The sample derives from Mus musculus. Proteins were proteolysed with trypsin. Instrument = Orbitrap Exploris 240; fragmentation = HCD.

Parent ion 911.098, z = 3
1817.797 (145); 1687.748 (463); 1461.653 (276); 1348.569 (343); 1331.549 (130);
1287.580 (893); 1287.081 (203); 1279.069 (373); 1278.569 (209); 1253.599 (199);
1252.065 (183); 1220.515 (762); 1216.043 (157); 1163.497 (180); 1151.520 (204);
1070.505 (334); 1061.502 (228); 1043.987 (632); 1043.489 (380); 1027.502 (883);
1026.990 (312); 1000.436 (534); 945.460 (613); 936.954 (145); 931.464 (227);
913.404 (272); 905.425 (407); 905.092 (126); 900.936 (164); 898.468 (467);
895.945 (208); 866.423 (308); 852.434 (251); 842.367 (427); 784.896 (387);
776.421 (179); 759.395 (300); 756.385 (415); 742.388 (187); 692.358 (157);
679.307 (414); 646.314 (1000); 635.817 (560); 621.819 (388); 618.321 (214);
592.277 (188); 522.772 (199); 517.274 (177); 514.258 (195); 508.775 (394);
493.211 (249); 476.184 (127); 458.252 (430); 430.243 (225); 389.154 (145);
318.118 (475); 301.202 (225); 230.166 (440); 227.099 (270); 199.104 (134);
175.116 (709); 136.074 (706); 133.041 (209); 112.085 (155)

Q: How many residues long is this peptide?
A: Peptide length = 22 residues.

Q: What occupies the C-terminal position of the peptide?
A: R (arginine).

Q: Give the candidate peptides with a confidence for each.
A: (+229.16)-AESELREPELQGYSAYSVSAC(+57.02)R (prob. 99%)

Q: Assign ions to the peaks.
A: imm(R-NH3) 112.09 | imm(C(cam)) 133.04 | imm(Y) 136.07 | y1 175.12 | internal EP-CO 199.10 | internal EP 227.10 | whole tag 230.17 | b1 301.20 | y2-NH3 318.12 | y3-NH3 389.15 | b2 430.24 | b6²⁺ 458.25 | y4-NH3 476.18 | y4 493.21 | b7-NH3²⁺ 514.26 | b3 517.27 | b7²⁺ 522.77 | y5 592.28 | a4 618.32 | b9²⁺ 635.82 | b4 646.31 | y6 679.31 | b10²⁺ 692.36 | b11²⁺ 756.39 | b5 759.40 | b12²⁺ 784.90 | y7 842.37 | b13²⁺ 866.42 | b6-NH3 898.47 | b14-H2O²⁺ 900.94 | parent-H2O³⁺ 905.09 | parent-NH3³⁺ 905.43 | y8 913.40 | b15-NH3²⁺ 936.95 | b15²⁺ 945.46 | y9 1000.44 | b16²⁺ 1026.99 | b7-NH3 1027.50 | y18²⁺ 1043.49 | y18²⁺ M+1 1043.99 | b17-H2O²⁺ 1061.50 | b17²⁺ 1070.51 | y20²⁺ 1151.52 | y10 1163.50 | y21²⁺ 1216.04 | y11 1220.52 | b9-NH3 1253.60 | y12-NH3 1331.55 | y12 1348.57 | y13 1461.65 | y15 1687.75

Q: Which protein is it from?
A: Acid-sensing ion channel 4 (Asic4, Q7TNS7), residues 298 to 319.

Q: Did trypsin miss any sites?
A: Yes, 1: after R6.

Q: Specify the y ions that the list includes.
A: y1, y4, y5, y6, y7, y8, y9, y10, y11, y12, y13, y15, y18, y20 and y21.

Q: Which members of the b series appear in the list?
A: b1, b2, b3, b4, b5, b6, b7, b9, b10, b11, b12, b13, b15, b16 and b17.